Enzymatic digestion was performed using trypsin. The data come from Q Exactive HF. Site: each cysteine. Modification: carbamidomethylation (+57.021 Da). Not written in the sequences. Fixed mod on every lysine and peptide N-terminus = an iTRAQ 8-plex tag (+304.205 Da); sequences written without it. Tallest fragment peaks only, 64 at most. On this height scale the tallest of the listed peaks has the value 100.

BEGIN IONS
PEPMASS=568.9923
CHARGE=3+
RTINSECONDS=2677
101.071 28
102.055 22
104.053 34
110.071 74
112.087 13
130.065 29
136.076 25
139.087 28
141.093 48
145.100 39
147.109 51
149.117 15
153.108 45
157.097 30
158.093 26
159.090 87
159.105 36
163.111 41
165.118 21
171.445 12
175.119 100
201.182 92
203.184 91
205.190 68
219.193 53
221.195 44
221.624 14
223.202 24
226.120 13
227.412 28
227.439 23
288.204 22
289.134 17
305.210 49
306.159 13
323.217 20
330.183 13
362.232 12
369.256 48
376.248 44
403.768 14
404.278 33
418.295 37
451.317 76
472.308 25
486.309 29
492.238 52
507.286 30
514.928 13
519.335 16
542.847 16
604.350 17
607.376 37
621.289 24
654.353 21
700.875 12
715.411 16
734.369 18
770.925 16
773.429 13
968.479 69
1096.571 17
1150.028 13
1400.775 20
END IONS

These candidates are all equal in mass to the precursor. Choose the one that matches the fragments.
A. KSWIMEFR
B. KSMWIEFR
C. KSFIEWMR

C, KSFIEWMR. Tally of matched b and y ions: 4 for A, 4 for B and 10 for C.

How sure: 99%
Peak identities:
y1	175.12
W immonium	159.09
y7	968.48
y3	492.24
whole tag	305.21
b1++	369.26
b5++	607.38
M immonium	104.05
b3++	486.31
y1-NH3	158.09
y4	621.29
E immonium	102.06
y5	734.37
y2-NH3	289.13
b4++	542.85
b2-H2O++	403.77
R-NH3 immonium	112.09
y2	306.16